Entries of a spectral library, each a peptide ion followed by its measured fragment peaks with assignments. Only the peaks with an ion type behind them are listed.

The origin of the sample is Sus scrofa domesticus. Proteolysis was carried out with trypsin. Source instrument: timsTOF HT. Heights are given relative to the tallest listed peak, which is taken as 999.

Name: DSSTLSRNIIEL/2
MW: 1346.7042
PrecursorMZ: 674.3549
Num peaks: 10
431.20 74 b8(2+)
479.23 89 b9-17(2+)
826.49 49 y7-18
844.49 231 y7
861.41 420 b8
957.57 286 y8
974.49 999 b9
1058.61 38 y9
1087.57 832 b10
1216.61 62 b11
Confidence: 99%

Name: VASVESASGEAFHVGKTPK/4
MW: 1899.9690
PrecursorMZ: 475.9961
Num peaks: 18
345.21 54 y3
441.23 67 internal FHVG
484.28 95 y9-17(2+)
530.33 60 y5
557.31 112 y10(2+)
573.29 54 b6
664.85 281 y13(2+)
708.38 154 y14(2+)
766.45 339 y7
772.90 67 y15(2+)
892.45 67 y18-18(2+)
913.52 210 y8
984.56 161 y9
1170.63 629 y11
1239.65 132 y12-18
1257.64 999 y12
1397.73 225 y14-18
1526.77 179 y15-18
Confidence: 99%

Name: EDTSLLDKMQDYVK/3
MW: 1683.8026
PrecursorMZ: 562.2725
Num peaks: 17
409.24 70 y3
415.14 59 b4-18
504.74 48 y8-18(2+)
513.75 211 y8(2+)
524.27 148 y4
570.29 478 y9(2+)
626.83 154 y10(2+)
634.32 36 y5-18
652.33 149 y5
661.35 71 y11-18(2+)
720.87 174 y12(2+)
778.39 281 y13(2+)
783.37 304 y6
911.46 68 y7
1026.49 117 y8
1339.69 999 y11
1422.72 42 y12-18
Confidence: 99%

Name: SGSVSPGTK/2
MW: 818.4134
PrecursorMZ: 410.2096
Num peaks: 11
232.09 61 b3
366.69 30 y8(2+)
400.18 38 b5-18
402.23 632 y4
471.25 200 y5-18
489.26 952 y5
570.32 30 y6-18
588.34 509 y6
657.35 220 y7-18
675.37 999 y7
732.39 596 y8
Confidence: 99%